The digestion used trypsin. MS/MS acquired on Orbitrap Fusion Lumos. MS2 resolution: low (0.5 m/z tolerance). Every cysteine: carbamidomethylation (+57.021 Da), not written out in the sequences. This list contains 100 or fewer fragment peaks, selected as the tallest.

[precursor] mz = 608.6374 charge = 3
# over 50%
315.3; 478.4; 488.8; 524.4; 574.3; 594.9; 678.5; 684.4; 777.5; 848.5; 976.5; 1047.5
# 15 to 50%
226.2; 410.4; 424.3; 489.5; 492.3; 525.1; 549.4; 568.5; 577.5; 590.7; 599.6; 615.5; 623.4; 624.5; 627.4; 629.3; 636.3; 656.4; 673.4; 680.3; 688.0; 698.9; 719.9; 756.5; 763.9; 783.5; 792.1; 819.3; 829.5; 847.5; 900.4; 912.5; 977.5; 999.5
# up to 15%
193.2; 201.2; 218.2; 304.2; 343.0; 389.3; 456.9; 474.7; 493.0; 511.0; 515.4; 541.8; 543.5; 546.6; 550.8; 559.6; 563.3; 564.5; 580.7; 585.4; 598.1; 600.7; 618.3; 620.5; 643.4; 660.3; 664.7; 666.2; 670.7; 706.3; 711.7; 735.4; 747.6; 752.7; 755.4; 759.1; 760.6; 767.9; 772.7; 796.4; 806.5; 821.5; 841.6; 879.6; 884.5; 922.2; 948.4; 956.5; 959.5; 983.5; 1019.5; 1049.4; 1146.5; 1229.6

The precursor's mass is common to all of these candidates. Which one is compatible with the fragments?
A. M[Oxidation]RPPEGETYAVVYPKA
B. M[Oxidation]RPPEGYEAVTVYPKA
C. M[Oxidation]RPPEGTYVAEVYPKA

Answer: B

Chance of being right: 99%
Fragment assignments: 201.2 y2-17 or b3(2+), 218.2 y2, 304.2 b2, 315.3 y3, 343.0 b6(2+), 478.4 y4, 488.8 b8(2+), 489.5 y9(2+), 524.4 b9(2+), 574.3 b10(2+), 577.5 y5, 599.6 y11(2+), 624.5 b11(2+), 627.4 b5, 656.4 a6, 678.5 y6, 684.4 b6, 755.4 b13(2+), 777.5 y7, 829.5 b7-18, 847.5 b7, 848.5 y8, 976.5 b8, 977.5 b8 isotope, 1047.5 b9, 1146.5 b10